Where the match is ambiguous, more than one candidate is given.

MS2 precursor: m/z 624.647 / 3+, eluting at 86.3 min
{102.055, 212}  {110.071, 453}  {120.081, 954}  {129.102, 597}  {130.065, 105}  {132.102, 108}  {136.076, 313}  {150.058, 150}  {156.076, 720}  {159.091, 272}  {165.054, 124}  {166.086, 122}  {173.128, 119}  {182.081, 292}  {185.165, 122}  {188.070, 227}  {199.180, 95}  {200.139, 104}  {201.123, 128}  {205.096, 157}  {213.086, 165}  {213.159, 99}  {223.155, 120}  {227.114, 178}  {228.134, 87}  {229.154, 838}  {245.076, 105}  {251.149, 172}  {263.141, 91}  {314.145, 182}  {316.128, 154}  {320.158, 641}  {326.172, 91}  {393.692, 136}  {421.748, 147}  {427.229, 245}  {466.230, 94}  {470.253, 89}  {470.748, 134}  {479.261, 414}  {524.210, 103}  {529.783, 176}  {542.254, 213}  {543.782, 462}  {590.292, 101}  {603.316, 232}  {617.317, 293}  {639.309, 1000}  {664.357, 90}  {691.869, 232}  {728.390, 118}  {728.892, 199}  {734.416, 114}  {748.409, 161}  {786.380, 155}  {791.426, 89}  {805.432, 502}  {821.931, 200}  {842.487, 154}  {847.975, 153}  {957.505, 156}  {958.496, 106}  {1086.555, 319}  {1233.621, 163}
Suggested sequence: KLRFPAEDEFPDLSAH 99%
Modified residues: none; Calculated monoisotopic mass: 1870.9214 Da; Explained intensity: 53%; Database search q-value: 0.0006; Protein match: Creatine kinase B-type (CKB, P12277); Position in protein: 11-26; Specificity: one end was not made by the enzyme; Order not fixed by the main ion series: K1-E7
Fragment assignments: 156.076: y1, 227.114: y2, 314.145: y3, 427.229: y4, 542.254: y5, 639.309: y6, 320.158: y6^2, 786.380: y7, 393.692: y7^2, 842.487: b7, 421.748: b7^2, 957.505: b8, 479.261: b8^2, 1086.555: b9, 543.782: b9^2, 1233.621: b10, 617.317: b10^2, 470.253: b8-H2O^2, 470.748: b8-NH3^2, 173.128: int. LS-CO, 201.123: int. LS, 213.086: int. PD, 245.076: int. ED, 326.172: int. PDL, 102.055: immonium E, 110.071: immonium H, 120.081: immonium F

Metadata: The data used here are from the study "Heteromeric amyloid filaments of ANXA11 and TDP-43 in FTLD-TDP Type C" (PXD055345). Species sampled: Homo sapiens. The digestion used chymotrypsin. Tandem mass spectra were obtained on Q Exactive Plus by means of HCD fragmentation.